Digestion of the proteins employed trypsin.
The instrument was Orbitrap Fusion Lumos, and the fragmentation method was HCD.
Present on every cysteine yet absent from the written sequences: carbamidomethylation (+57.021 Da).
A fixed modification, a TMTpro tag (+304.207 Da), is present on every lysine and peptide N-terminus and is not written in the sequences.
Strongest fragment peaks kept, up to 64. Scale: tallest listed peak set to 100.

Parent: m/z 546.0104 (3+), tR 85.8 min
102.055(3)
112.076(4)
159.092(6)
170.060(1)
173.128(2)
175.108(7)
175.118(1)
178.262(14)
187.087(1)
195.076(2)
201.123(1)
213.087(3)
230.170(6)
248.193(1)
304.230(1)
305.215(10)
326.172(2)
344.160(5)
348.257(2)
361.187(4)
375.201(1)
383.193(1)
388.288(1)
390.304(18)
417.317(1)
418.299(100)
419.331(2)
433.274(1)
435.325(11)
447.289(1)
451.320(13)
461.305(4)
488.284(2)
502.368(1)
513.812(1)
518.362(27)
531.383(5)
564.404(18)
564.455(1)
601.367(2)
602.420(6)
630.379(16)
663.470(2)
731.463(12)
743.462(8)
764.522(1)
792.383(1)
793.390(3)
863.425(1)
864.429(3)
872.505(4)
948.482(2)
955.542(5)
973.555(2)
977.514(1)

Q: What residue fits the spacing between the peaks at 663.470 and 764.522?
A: The peaks are 101.052 apart, matching threonine (T) with residue mass 101.048.

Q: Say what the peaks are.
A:
y1	451.320
y2	564.404
y3	663.470
y4	764.522
y5^2	447.289
b1	418.299
b3	630.379
b4	743.462
b5	872.505
b6	973.555
b6-H2O	955.542
a1	390.304
int TV-CO	173.128
int TV	201.123
int PD	213.087
int PDL	326.172
immonium E	102.055
whole tag	305.215

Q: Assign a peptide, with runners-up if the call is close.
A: LPDLETVIK (prob. 99%)

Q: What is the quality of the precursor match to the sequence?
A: The theoretical value, m/z 546.0107, yields a relative error of -0.6 ppm.

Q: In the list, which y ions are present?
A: y1, y2, y3, y4 and y5.

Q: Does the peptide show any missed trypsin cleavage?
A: There are none.

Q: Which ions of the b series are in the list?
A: b1, b3, b4, b5 and b6.